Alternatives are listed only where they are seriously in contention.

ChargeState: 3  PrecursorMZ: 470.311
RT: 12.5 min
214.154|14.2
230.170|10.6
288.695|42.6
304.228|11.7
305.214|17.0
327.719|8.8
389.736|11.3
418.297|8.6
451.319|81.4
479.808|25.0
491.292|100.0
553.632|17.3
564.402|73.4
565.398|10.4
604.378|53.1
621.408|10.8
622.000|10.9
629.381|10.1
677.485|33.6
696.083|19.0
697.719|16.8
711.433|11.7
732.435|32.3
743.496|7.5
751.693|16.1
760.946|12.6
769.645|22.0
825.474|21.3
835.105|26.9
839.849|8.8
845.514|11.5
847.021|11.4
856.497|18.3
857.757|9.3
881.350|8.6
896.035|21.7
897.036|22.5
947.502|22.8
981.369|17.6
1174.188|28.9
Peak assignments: 451.32 (y1 +K(+304.21)) | 564.40 (y2 +L) | 677.49 (y3 +L) | 491.29 (b1 +(+304.21)-W) | 604.38 (b2 +L) | 732.44 (b4 +AG) | 845.51 (b5 +L) | 305.21 (intact tag)
Sequence: (+304.21)-WLAGLLK(+304.21) (high, 98%)
Theoretical neutral mass: 1407.9099 Da | Matched intensity: 44% | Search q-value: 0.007 | Protein match: Lengsin (LGSN, Q5TDP6) | Taxon: Homo sapiens | Observed mass: 1407.911 Da | Residues whose order the peaks leave open: A3-G4

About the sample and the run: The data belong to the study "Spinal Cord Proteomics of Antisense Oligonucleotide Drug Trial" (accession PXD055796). Source species: Homo sapiens. Experimental condition: run type: fraction series; material: spinal cord tissue; extract: high-pH reversed-phase peptide fraction; fraction: 54. Digested with trypsin. Acquisition details: instrument Orbitrap Astral, fragmentation HCD.